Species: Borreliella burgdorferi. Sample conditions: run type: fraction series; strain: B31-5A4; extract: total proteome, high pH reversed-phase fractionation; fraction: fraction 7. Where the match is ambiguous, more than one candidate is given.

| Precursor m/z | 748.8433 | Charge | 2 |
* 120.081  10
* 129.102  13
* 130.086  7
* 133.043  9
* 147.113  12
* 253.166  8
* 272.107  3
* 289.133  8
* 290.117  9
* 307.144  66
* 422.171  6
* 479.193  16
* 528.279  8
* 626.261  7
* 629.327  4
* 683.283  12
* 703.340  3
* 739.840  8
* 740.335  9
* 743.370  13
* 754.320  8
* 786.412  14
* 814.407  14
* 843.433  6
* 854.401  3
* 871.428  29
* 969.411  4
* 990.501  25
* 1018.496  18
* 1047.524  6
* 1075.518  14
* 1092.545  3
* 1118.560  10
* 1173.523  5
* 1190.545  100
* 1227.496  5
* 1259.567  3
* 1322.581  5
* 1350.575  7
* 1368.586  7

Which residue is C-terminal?
Lysine, written K.

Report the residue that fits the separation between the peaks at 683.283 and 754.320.
The difference is 71.037, which corresponds to alanine (A), residue mass 71.037.

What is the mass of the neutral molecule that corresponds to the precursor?
A neutral mass of 1495.672 Da follows from (m/z − 1.00728) × 2.

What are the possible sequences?
LREETNAGFGDC(+57.02)K, probability 99%

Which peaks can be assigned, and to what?
147.11 → y1+
307.14 → y2+
422.17 → y3+
479.19 → y4+
626.26 → y5+
683.28 → y6+
754.32 → y7+
969.41 → y9+
1227.50 → y11+
528.28 → b4+
629.33 → b5+
743.37 → b6+
814.41 → b7+
871.43 → b8+
1018.50 → b9+
1075.52 → b10+
1190.55 → b11+
1350.58 → b12+
129.10 → y1-H2O+
130.09 → y1-NH3+
289.13 → y2-H2O+
290.12 → y2-NH3+
253.17 → b2-NH3+
854.40 → b8-NH3+
1173.52 → b11-NH3+
786.41 → a7+
843.43 → a8+
990.50 → a9+
1047.52 → a10+
1322.58 → a12+
739.84 → prec-H2O++
740.34 → prec-NH3++
120.08 → F immonium
133.04 → C(cam) immonium

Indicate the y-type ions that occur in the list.
y1, y2, y3, y4, y5, y6, y7, y9 and y11.

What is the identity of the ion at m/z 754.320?
The peak at m/z 754.320 is the ion y7+, which here means the last 7 residues (AGFGDCK), charge 1+.

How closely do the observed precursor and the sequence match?
Theoretical m/z 748.8435; mass error -0.3 ppm.